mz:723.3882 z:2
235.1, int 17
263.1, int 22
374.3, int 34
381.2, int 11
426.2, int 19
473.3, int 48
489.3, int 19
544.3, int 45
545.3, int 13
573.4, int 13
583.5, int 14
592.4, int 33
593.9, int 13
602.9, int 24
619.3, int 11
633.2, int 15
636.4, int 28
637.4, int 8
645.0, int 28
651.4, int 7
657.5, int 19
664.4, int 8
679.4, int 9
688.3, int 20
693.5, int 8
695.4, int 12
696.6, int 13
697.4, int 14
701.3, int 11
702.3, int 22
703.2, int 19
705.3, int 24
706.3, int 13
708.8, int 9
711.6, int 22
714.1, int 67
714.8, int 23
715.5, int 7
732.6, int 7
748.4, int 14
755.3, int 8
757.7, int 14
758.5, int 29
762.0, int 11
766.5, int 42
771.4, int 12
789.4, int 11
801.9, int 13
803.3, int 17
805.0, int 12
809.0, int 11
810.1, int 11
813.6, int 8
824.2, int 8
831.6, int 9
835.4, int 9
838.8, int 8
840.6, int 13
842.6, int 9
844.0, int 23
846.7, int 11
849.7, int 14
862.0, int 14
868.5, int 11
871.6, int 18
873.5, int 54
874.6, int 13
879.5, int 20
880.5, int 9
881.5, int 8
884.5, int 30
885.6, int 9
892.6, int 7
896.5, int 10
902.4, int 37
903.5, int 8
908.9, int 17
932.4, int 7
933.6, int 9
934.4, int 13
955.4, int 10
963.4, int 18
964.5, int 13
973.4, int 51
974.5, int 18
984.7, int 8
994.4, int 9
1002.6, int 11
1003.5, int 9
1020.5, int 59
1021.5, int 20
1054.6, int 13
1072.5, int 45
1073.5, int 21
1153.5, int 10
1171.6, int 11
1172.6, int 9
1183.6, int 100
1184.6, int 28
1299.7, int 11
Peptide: VYYFDTLAVVQK
Certainty: high, 99%
PTMs: none
Calculated monoisotopic mass: 1444.7602 Da
Backbone bonds with an ion: 10 of 11
Precursor neutral mass: 1444.762 Da
Order taken from the database: V1-Y2
Labelled peaks:
m/z 374.3: y(3)
m/z 473.3: y(4)
m/z 544.3: y(5)
m/z 657.5: y(6)
m/z 758.5: y(7)
m/z 873.5: y(8)
m/z 1020.5: y(9)
m/z 1183.6: y(10)
m/z 592.4: y(10)^2+
m/z 263.1: b(2)
m/z 426.2: b(3)
m/z 573.4: b(4)
m/z 688.3: b(5)
m/z 789.4: b(6)
m/z 902.4: b(7)
m/z 973.4: b(8)
m/z 1072.5: b(9)
m/z 1171.6: b(10)
m/z 1299.7: b(11)
m/z 1002.6: y(9)-H2O
m/z 771.4: b(6)-H2O
m/z 1054.6: b(9)-H2O
m/z 235.1: a(2)
m/z 714.1: precursor-H2O^2+
m/z 874.6: y(8) isotope
m/z 903.5: b(7) isotope
m/z 974.5: b(8) isotope
m/z 1021.5: y(9) isotope
m/z 1073.5: b(9) isotope
m/z 1172.6: b(10) isotope
m/z 1184.6: y(10) isotope

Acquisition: The sample analysed here came from Magallana gigas. Sample conditions: material: gill mitochondria; extract: phosphoprotein-enriched mitochondrial proteins. Digested with trypsin. Expect fragment mass errors of up to 0.5 m/z.